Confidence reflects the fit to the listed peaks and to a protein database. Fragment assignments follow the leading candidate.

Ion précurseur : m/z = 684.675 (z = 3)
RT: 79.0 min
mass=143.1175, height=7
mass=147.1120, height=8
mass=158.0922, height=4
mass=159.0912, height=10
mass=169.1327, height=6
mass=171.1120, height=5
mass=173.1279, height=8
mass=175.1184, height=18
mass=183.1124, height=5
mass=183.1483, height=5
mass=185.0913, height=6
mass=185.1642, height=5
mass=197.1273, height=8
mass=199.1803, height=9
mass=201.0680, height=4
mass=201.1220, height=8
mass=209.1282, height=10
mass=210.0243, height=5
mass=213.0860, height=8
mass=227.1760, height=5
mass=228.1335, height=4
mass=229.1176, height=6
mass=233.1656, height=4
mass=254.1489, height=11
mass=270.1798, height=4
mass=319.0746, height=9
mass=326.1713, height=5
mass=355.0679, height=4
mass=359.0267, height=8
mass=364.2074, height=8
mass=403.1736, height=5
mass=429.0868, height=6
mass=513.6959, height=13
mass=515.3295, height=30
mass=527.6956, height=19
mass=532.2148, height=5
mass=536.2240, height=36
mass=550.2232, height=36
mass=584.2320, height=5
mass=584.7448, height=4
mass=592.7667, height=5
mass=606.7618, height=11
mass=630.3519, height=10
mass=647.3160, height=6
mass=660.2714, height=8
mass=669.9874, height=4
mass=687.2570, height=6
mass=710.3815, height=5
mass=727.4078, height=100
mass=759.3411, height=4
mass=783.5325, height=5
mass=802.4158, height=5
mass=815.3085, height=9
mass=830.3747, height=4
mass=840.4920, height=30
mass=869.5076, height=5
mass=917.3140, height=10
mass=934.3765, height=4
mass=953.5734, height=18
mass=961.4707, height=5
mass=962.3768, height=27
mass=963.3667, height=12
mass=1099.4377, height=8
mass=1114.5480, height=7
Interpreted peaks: y1-NH3 158.0922, y1 175.1184, internal PD-CO 185.0913, internal LL-CO 199.1803, a1 201.0680, internal DI-CO 201.1220, internal PD 213.0860, internal LL 227.1760, internal LN 228.1335, internal DI 229.1176, internal LPD 326.1713, y6++ 364.2074, y4 515.3295, b8++ 550.2232, b9++ 606.7618, y5 630.3519, b5 687.2570, y6-NH3 710.3815, y6 727.4078, b6 815.3085, y7 840.4920, y8 953.5734, b7 962.3768, b8 1099.4377
Possible sequences:
1. C(nem)YGHTQFHLLPDILNR (confidence 99%)
PTMs: N-ethylmaleimide on C1 | Explained intensity: 56% | Cleavages seen: 9 of 15 | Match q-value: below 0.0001 | From protein: Mitochondrial ribosomal protein S30 (Mrps30, A0A8I6AUY4) | Residues: 312-327 | Taxon: Rattus norvegicus | Order taken from the database: C1-T5, I13-N15

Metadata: The sample material stems from Rattus norvegicus. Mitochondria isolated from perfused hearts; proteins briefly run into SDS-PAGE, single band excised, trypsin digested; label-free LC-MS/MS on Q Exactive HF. Conditions of this sample: material: cardiac mitochondria; treatment: ex vivo ischemia-reperfusion; medium: hyperglycemic Krebs-Henseleit buffer. Peptides were produced with trypsin as the protease. Instrument used: Q Exactive HF.